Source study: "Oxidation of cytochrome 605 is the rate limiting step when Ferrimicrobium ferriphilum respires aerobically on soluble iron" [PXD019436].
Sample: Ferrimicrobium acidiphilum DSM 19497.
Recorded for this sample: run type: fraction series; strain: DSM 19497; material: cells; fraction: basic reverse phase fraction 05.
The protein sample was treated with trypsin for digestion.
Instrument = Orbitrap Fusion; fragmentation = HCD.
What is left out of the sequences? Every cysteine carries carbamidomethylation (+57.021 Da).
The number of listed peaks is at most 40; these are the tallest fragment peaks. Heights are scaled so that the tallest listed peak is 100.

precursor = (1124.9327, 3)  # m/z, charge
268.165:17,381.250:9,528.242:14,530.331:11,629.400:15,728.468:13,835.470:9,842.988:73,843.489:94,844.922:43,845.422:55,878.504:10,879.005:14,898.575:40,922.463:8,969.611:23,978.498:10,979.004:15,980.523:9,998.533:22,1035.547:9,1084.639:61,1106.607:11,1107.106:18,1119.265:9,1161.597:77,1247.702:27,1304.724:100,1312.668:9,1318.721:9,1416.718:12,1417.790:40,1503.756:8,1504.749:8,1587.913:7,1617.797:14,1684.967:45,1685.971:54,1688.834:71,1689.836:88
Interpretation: ALLADIHTYYPSASNAPGLLGYN[+0.9840]AGLVVQAALK (prob. 99%)
Modifications: deamidation on N23 | Precursor mass error: -0.1 ppm | Explained intensity: 94% | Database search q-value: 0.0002 | Source protein: Leucine-specific-binding protein (livK, A0A0D8FQH3) | Protein's organism: Ferrimicrobium acidiphilum
Labelled peaks:
internal-PGL	268.165
internal-PGLL	381.250
internal-PSASNA	528.242
y5	530.331
y6	629.400
y7	728.468
b8	835.470
y17 2+	842.988
y17 2+ 13C	843.489
b16 2+	844.922
b16 2+ 13C	845.422
y18 2+	878.504
y18 2+ 13C	879.005
y9	898.575
y10	969.611
b19 2+	978.498
b19 2+ 13C	979.004
b9-H2O	980.523
b9	998.533
y11	1084.639
y23 2+	1106.607
y23 2+ 13C	1107.106
parent-NH3 3+	1119.265
b10	1161.597
y12	1247.702
y13	1304.724
b13	1416.718
b14	1503.756
b14 13C	1504.749
y16	1587.913
b15	1617.797
y17	1684.967
y17 13C	1685.971
b16	1688.834
b16 13C	1689.836